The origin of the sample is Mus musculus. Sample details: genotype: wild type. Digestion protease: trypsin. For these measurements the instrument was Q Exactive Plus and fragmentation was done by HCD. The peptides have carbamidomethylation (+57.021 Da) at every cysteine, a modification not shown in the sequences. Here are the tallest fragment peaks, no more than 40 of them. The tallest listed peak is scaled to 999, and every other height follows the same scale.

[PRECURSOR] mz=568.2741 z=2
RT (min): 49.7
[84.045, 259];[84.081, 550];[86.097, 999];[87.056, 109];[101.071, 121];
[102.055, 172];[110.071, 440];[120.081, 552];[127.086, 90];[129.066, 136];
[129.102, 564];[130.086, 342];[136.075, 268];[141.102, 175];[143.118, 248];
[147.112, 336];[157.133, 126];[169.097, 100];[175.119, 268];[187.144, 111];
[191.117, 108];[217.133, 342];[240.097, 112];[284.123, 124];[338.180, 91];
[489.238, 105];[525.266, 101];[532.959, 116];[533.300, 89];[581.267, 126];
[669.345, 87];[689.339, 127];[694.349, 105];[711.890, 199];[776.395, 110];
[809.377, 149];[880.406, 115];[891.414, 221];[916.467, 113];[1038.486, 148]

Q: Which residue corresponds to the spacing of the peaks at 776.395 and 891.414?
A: Between the peaks lies a gap of 115.019, matching aspartate (D), for which the residue mass is 115.027.

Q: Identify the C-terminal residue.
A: K (lysine).

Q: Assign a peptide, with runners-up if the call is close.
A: {"PFDGEEWKK": "confident, 99%"}

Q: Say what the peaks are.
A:
  84.05 immonium E-H2O
  84.08 immonium K-NH3
  102.06 immonium E
  120.08 immonium F
  129.10 y1-H2O
  130.09 y1-NH3
  147.11 y1
  217.13 a2
  776.40 y6
  891.41 y7
  1038.49 y8

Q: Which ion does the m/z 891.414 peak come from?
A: The ion observed at m/z 891.414 is y7. It represents the last 7 residues (DGEEWKK), charge 1+.

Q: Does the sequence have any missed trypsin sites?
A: The peptide has 1, after K8.